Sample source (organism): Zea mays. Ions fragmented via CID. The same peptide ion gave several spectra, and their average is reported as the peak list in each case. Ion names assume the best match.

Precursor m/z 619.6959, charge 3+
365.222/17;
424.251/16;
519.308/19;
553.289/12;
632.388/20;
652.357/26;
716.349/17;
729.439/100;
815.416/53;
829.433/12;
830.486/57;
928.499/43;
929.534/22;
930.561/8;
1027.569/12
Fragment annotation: 519.31 is y5 | 632.39 is y6 | 729.44 is y7 | 365.22 is y7^2+ | 830.49 is y8 | 424.25 is b4 | 652.36 is b6 | 815.42 is b7 | 928.50 is b8 | 1027.57 is b9 | 553.29 is internal PNLVE | 716.35 is internal PNLVEY
Ranked matches:
1) VPNLVEYLVTPLTTGLK | very high, 99%
Mods: none
Molecular formula: C87H145N19O25
Order taken from the database: V1-L4, V5-E6, T13-K17